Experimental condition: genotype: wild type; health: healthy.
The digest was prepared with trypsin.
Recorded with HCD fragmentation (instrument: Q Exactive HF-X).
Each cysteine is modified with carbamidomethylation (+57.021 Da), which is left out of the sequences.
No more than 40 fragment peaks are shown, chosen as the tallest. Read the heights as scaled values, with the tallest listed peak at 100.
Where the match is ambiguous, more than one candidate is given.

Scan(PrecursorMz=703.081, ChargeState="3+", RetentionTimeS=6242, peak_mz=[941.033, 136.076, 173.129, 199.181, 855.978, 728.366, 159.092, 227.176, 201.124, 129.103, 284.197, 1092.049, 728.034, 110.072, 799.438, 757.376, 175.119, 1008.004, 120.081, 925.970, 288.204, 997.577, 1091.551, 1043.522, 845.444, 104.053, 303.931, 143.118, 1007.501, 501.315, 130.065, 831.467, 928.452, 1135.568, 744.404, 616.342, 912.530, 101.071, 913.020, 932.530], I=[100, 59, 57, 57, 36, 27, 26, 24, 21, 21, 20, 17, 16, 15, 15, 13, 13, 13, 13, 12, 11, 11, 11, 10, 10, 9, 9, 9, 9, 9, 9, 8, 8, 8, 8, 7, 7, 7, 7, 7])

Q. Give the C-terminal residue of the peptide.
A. The residue is arginine (R).

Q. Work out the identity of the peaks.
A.
* 941.033 = y17^2+
* 173.129 = LS-CO internal
* 199.181 = a2
* 855.978 = y15^2+
* 227.176 = b2
* 201.124 = LS internal
* 284.197 = b3
* 799.438 = y14^2+
* 175.119 = y1
* 997.577 = y18^2+
* 845.444 = y7
* 501.315 = y4
* 744.404 = y6
* 616.342 = y5
* 912.530 = y16^2+
* 101.071 = Q immonium

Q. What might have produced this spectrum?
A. LLGLLERPGLSLTQDVLNR (99%)

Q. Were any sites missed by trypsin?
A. No missed cleavages.

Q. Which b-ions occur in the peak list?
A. b2 and b3.